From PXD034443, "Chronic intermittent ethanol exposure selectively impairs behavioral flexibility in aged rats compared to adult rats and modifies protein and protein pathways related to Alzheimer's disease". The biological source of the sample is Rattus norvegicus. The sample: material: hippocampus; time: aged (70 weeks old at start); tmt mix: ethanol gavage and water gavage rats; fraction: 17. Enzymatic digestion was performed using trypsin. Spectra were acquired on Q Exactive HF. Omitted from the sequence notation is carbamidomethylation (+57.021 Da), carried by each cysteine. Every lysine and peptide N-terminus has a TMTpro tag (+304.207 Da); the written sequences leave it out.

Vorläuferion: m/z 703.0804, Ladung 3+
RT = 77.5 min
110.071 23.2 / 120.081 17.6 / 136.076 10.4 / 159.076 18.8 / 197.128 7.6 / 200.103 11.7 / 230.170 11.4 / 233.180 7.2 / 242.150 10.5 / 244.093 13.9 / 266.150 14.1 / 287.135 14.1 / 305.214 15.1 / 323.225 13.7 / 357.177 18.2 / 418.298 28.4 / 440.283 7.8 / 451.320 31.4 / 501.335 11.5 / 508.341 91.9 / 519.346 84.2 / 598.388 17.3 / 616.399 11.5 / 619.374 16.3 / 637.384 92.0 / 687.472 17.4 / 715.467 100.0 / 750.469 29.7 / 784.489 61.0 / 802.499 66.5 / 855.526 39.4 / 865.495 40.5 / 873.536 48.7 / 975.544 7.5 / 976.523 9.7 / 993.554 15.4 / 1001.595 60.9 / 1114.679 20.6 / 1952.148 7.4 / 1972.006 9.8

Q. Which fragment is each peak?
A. [(451.320, "y1 +K"), (508.341, "y2 +G"), (637.384, "y3 +E"), (750.469, "y4 +I"), (865.495, "y5 +D"), (993.554, "y6 +Q"), (418.298, "b1 +L"), (519.346, "b2 +T"), (616.399, "b3 +P"), (715.467, "b4 +V"), (802.499, "b5 +S"), (873.536, "b6 +A"), (1001.595, "b7 +Q"), (1114.679, "b8 +L"), (619.374, "y3-H2O"), (975.544, "y6-H2O"), (976.523, "y6-NH3"), (501.335, "b2-H2O"), (598.388, "b3-H2O"), (784.489, "b5-H2O"), (855.526, "b6-H2O"), (687.472, "a4"), (159.076, "SA internal"), (197.128, "PV internal"), (200.103, "AQ internal"), (242.150, "QL internal"), (244.093, "QD internal"), (287.135, "SAQ internal"), (357.177, "LQD internal"), (305.214, "cleaved tag")]

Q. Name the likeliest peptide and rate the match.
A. LTPVSAQLQDIEGK
Certainty: confident

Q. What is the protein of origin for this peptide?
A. Cytochrome P450 20A1 (Cyp20a1, Q6P7D4), residues 339 to 352.

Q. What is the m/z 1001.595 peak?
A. Peak m/z 1001.595 -> b7: the first 7 residues (LTPVSAQ), charge 1+.

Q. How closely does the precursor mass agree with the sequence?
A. The deviation from the calculated m/z of 703.0800 is +0.6 ppm.

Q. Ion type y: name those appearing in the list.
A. y1, y2, y3, y4, y5 and y6.